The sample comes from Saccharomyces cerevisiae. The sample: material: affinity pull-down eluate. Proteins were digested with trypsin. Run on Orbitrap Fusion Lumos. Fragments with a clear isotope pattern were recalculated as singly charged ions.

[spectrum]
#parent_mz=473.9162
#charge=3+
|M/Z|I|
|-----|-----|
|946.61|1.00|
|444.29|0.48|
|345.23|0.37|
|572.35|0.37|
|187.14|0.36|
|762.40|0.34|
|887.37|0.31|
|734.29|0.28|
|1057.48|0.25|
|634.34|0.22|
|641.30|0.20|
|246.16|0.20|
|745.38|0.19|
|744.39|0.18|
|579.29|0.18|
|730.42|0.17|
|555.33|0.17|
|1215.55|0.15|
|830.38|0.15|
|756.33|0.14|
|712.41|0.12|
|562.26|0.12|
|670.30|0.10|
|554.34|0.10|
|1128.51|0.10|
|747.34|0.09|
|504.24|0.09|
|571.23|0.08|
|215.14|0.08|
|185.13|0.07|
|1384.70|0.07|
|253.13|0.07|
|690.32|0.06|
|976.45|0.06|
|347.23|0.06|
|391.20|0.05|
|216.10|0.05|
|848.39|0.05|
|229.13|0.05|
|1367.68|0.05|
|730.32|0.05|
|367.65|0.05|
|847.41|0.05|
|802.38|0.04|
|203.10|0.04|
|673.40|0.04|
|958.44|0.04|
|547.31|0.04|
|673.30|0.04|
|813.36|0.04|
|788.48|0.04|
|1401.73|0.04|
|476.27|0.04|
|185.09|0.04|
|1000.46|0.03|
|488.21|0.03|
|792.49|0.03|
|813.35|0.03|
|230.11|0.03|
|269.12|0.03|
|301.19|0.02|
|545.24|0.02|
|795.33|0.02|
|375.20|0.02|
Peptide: KFDNGQGTQVVAR
Estimated confidence: 0.99
PTMs: none
Chemical formula: C60H98N20O20
Monoisotopic mass: 1418.7266 Da
Backbone bonds with an ion: 8 of 12
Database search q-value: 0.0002
Protein match: Cell division control protein 12 (CDC12, P32468)
Order not fixed by the main ion series: K1-D3, N4-G5, A12-R13
Peak annotations:
* 229.13 = y2-NH3
* 246.16 = y2
* 345.23 = y3
* 391.20 = b3
* 444.29 = y4
* 488.21 = b4-NH3
* 545.24 = b5-NH3
* 555.33 = y5-NH3
* 562.26 = b5
* 572.35 = y5
* 579.29 = b11-NH3++
* 673.30 = b6-NH3
* 673.40 = y6
* 690.32 = b6
* 712.41 = y7-H2O
* 730.32 = b7-NH3
* 730.42 = y7
* 747.34 = b7
* 830.38 = b8-H2O
* 848.39 = b8
* 958.44 = b9-H2O
* 976.45 = b9